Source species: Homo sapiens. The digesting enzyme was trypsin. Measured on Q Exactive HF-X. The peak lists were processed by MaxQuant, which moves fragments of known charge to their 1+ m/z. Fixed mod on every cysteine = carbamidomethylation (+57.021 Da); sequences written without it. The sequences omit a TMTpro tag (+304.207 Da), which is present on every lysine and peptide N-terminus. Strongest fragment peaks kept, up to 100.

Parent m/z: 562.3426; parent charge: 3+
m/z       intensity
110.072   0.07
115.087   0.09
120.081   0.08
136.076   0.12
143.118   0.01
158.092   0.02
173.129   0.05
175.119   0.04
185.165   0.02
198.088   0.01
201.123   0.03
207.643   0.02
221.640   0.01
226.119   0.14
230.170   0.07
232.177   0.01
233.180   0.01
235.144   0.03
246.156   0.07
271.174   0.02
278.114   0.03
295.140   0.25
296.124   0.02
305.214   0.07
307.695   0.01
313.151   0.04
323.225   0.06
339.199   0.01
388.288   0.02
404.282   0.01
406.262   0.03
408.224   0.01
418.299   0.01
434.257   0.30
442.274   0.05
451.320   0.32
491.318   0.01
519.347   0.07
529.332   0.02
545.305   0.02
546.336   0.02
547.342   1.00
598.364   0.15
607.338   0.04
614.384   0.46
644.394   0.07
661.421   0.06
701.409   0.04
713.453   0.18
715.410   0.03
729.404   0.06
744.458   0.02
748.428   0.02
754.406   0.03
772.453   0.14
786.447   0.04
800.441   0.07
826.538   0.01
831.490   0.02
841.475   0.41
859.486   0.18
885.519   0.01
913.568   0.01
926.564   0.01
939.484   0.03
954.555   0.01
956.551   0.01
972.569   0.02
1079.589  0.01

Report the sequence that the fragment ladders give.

The 3+ precursor at m/z 562.3426 corresponds to a neutral mass of 1684.006 Da.

y series read C-terminus first; origin at water plus a proton (19.018):
y1 451.320: +432.302 = K(+304.21)
y2 614.384: +163.064 = Y
y3 713.453: +99.069 = V
y4 826.538: +113.085 = L/I
y5 913.568: +87.030 = S
Taking the last y ion from MH+ leaves 771.45 = a gap that this step does not resolve

The b-ion series, read from the N-terminus, with a start of 1.007 (one proton):
b1 434.257: +433.250 = E with the terminal +304.21
b2 547.342: +113.085 = L/I
b3 644.394: +97.052 = P
b4 772.453: +128.059 = Q
b5 859.486: +87.033 = S
b6 972.569: +113.083 = L/I
(MH+ - H2O) less the final b ion: 694.43 = a gap that this step does not resolve

Answer: the peptide is ELPQSIVYK, with calculated mass 1684.006 Da. The masses do not tell L from I, so that choice is not read from the ladders.

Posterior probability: 99%
Fragment matches:
y(1): 451.320
y(2): 614.384
y(2)(2+): 307.695
y(3): 713.453
y(4): 826.538
y(5): 913.568
b(1): 434.257
b(2): 547.342
b(3): 644.394
b(4): 772.453
b(5): 859.486
b(6): 972.569
b(2)-H2O: 529.332
b(5)-H2O: 841.475
b(6)-H2O: 954.555
a(1): 406.262
a(2): 519.347
a(4): 744.458
a(5): 831.490
SI-CO internal: 173.129
SI internal: 201.123
PQ internal: 226.119
PQS-H2O internal: 295.140
PQS internal: 313.151
imm Y: 136.076
tag ion: 305.214